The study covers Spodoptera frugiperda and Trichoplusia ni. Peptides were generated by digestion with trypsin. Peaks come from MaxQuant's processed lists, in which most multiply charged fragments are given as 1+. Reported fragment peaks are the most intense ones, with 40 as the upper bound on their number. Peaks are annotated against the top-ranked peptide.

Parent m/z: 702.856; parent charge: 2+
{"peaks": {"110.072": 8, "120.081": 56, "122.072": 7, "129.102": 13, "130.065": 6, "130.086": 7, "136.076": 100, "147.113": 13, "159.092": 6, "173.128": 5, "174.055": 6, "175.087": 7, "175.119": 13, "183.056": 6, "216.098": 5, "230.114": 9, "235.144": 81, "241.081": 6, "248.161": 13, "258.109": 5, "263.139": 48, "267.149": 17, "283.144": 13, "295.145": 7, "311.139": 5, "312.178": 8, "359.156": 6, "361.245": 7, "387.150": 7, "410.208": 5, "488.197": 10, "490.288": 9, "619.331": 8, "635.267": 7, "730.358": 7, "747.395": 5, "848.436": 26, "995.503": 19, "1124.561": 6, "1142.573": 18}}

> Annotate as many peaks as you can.
ion	m/z
y1 +K	147.113
y2 +T	248.161
y3 +I	361.245
y4 +E	490.288
y5 +E	619.331
y6 +Q	747.395
y7 +T	848.436
y8 +F	995.503
y9 +F	1142.573
b2 +VY	263.139
b3 +F	410.208
y1-H2O	129.102
y1-NH3	130.086
y6-NH3	730.358
y9-H2O	1124.561
a2	235.144
internal TQ	230.114
internal QE	258.109
internal FF-CO	267.149
internal YF-CO	283.144
internal FF	295.145
internal YF	311.139
internal TQE	359.156
internal QEE	387.150
internal TQEE	488.197
imm. F	120.081
imm. Y	136.076

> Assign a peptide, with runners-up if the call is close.
VYFFTQEEITK (99%)

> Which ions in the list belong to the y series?
y1, y2, y3, y4, y5, y6, y7, y8 and y9.

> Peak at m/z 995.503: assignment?
m/z 995.503 is due to y8, that is, the last 8 residues (FTQEEITK), charge 1+.

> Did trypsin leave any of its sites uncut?
None.

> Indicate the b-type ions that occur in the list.
b2 and b3.